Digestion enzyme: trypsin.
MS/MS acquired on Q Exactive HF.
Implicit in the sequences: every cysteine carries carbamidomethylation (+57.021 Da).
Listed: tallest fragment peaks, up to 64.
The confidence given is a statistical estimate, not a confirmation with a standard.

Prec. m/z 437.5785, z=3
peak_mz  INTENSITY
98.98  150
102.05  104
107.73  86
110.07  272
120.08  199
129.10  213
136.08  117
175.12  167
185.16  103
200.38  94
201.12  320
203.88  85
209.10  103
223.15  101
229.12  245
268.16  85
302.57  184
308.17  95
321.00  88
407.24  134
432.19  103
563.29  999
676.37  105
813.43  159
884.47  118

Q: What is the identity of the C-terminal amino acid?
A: It is arginine (R).

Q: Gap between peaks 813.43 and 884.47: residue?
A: Delta = 71.04; match: alanine (A) (residue mass 71.04).

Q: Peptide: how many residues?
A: 12 residues in total.

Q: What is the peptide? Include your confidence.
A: VEVVAHIPFSGR, confident, 99%

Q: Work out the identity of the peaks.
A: {"563.29": "y5", "201.12": "a2", "110.07": "H immonium", "229.12": "b2", "120.08": "F immonium", "175.12": "y1", "813.43": "y7", "407.24": "internal-VVAH", "884.47": "y8", "676.37": "y6", "102.05": "E immonium", "209.10": "internal-AH", "308.17": "internal-VAH"}

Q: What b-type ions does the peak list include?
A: b2.